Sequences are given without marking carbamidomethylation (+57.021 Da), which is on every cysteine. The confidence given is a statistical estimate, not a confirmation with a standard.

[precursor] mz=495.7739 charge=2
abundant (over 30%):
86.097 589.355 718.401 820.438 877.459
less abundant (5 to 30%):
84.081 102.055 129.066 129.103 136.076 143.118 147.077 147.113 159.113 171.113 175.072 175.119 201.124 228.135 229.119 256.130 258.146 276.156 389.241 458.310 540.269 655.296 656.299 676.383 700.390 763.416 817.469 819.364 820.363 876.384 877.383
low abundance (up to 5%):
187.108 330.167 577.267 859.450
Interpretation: (+42.01)-KGLGM(+15.99)IGEK
Confidence: good
Chemical formula: C42H75N11O14S; Precursor error: +11.8 ppm; Intensity explained: 29%; Cleavages seen: 4 of 8; Measured neutral mass: 989.533 Da; Residues whose order the peaks leave open: L3-G7
Fragment matches: y1 = 147.113, y2 = 276.156, b1 = 171.113, b2 = 228.135, y1-H2O = 129.103, y2-H2O = 258.146, a1 = 143.118, Imm-K-NH3 = 84.081, Imm-L/I = 86.097, Imm-E = 102.055

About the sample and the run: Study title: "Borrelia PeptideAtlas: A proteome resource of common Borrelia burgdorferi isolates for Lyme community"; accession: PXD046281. Sample from Borreliella burgdorferi. Sample details: run type: fraction series; strain: B31-5A4; extract: total proteome, high pH reversed-phase fractionation; fraction: fraction 9.